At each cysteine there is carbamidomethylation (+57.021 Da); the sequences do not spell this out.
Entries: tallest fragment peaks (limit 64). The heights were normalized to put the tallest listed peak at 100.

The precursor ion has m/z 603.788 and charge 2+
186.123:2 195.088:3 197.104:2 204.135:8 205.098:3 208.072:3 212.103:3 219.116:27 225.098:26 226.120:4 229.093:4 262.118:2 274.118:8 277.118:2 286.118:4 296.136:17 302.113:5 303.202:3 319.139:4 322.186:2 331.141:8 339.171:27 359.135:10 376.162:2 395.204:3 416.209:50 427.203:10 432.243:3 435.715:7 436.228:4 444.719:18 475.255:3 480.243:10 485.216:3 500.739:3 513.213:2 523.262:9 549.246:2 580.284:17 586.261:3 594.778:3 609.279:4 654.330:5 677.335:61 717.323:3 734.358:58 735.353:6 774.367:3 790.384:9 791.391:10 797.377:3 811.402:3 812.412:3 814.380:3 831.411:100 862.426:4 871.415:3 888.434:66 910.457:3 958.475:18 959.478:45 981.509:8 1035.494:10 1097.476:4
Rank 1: GNFGPGPGSNFR (very strong, 99%)
Modifications: none
Chemical formula: C53H75N17O16
Monoisotopic mass: 1205.5578 Da
Matched intensity: 63%
Protein match: Heterogeneous nuclear ribonucleoproteins A2/B1 (HNRNPA2B1, P22626)
Location: 217-228
Residues whose order the peaks leave open: G1-N2, F11-R12
Peak annotations:
186.123 2 ?
195.088 3 ?
197.104 2 ?
204.135 8 ?
205.098 3 internal-FG
208.072 3 ?
212.103 3 internal-GPG
219.116 27 ?
225.098 26 ?
226.120 4 ?
229.093 4 ?
262.118 2 internal-NF
274.118 8 ?
277.118 2 ?
286.118 4 ?
296.136 17 ?
302.113 5 b3-NH3
303.202 3 ?
319.139 4 b3
322.186 2 y2
331.141 8 ?
339.171 27 y6(2+)
359.135 10 b4-NH3
376.162 2 b4
395.204 3 ?
416.209 50 y8(2+)
427.203 10 ?
432.243 3 ?
435.715 7 y9-H2O(2+)
436.228 4 y3
444.719 18 y9(2+)
475.255 3 ?
480.243 10 ?
485.216 3 ?
500.739 3 ?
513.213 2 b6-NH3
523.262 9 y4
549.246 2 ?
580.284 17 y5
586.261 3 ?
594.778 3 precursor-H2O(2+)
609.279 4 b7-H2O
654.330 5 ?
677.335 61 y6
717.323 3 y7-NH3
734.358 58 y7
735.353 6 ?
774.367 3 ?
790.384 9 ?
791.391 10 ?
797.377 3 ?
811.402 3 ?
812.412 3 ?
814.380 3 y8-NH3
831.411 100 y8
862.426 4 ?
871.415 3 y9-NH3
888.434 66 y9
910.457 3 ?
958.475 18 ?
959.478 45 ?
981.509 8 ?
1035.494 10 y10
1097.476 4 ?

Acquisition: Sample: Homo sapiens. Experimental condition: run type: fraction series; material: cell lysate tryptic digest; method: 2D SCX-RP UHPLC-MS/MS, short gradients; fraction: SCX 50 mM salt step. Peptides were fragmented with HCD.